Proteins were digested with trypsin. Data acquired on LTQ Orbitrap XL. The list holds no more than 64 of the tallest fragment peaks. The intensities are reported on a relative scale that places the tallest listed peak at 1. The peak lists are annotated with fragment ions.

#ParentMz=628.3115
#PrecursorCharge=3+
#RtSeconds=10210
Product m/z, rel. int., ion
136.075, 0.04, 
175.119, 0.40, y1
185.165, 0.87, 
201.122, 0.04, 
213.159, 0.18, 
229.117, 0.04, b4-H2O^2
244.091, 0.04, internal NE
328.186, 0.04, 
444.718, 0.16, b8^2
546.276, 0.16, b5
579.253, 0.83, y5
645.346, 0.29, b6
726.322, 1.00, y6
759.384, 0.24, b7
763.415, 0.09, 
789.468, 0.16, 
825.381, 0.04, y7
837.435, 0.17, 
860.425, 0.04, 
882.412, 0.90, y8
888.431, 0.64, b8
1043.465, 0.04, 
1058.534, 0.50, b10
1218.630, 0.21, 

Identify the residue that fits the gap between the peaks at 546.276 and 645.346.
The spacing comes out at 99.070. That corresponds to valine (V), residue mass 99.068.

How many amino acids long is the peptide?
Residue count: 17.

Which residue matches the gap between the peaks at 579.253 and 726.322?
Subtraction gives 147.069, which matches the residue mass of phenylalanine (F) (147.068).

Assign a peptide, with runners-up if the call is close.
NRFGAVNELGVFGMTDR
Estimated confidence: very strong, 99%
Competing matches: -

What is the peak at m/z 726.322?
The signal at m/z 726.322 is annotated y6: the last 6 residues (FGMTDR), charge 1+.

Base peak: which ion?
The peak at m/z 726.322 is assigned to y6, which represents the last 6 residues (FGMTDR), charge 1+.

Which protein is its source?
DNA repair protein RadA (radA, Q88E24), residues 256 to 272.